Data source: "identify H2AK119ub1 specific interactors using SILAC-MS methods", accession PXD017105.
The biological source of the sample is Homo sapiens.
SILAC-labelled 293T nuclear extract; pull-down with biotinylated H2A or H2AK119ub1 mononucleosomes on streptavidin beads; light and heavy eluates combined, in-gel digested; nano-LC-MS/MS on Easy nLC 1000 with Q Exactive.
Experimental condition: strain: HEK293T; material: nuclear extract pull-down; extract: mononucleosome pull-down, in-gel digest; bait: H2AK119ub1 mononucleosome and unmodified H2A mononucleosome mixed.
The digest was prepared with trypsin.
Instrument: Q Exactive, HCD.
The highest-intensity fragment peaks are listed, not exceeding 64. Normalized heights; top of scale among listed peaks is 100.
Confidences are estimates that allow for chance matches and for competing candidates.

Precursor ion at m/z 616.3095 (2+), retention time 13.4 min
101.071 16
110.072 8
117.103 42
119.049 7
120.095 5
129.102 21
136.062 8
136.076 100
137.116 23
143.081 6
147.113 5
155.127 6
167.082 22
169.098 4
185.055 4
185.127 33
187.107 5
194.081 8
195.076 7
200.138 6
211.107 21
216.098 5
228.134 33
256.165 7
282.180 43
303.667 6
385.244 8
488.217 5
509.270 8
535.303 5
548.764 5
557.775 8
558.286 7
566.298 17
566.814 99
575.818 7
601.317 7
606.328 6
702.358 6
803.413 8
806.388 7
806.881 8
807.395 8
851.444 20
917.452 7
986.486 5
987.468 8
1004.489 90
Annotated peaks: 185.127 is y(1)+ | 385.244 is y(3)+ | 601.317 is y(5)+ | 702.358 is y(6)+ | 803.413 is y(7)+ | 917.452 is y(8)+ | 1004.489 is y(9)+ | 228.134 is b(2)+ | 986.486 is y(9)-H2O+ | 987.468 is y(9)-NH3+ | 557.775 is y(10)-H2O++ | 211.107 is b(2)-NH3+ | 200.138 is a(2)+ | 101.071 is imm. Q
First choice: VQSNTTSELSR(+10)
Reliability: confident
Modifications: a heavy SILAC label on R11
Molecular formula: C42[13C]6H84N12[15N]4O21
Calculated monoisotopic mass: 1230.6080 Da
Precursor mass error: -2.9 ppm
Source protein: Isoform 3 of E3 ubiquitin-protein ligase TRIP12 (TRIP12, Q14669-3)
Residues: 59-69
Order not shown by the fragments: V1-Q2, S7-E8, L9-S10